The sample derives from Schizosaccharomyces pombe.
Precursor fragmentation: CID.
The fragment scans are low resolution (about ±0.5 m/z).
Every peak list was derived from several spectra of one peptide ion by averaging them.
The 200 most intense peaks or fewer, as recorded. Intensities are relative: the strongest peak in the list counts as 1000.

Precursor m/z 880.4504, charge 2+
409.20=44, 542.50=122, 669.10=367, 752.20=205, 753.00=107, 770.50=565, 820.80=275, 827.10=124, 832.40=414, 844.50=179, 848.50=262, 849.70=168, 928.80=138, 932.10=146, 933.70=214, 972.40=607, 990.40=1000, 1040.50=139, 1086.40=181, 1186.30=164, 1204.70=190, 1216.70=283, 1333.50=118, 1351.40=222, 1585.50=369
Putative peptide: DTVLDLLGTYIM[Oxidation]AYR
Assignment confidence: 99%
Chemical formula: C79H126N18O25S
Intensity explained: 57%
Backbone bonds with an ion: 8 of 14
From protein: Sister chromatid cohesion protein mis4 (mis4, Q09725)
Taxon: Schizosaccharomyces pombe
Residues the ladder does not order: D1-D5, A13-Y14
Ion assignments: 409.20 y(3); 669.10 y(5); 770.50 b(7); 832.40 y(6); 933.70 y(7); 990.40 y(8); 1086.40 y(9)-NH3; 1204.70 b(11); 1216.70 y(10); 1333.50 b(12)-H2O; 1585.50 b(14)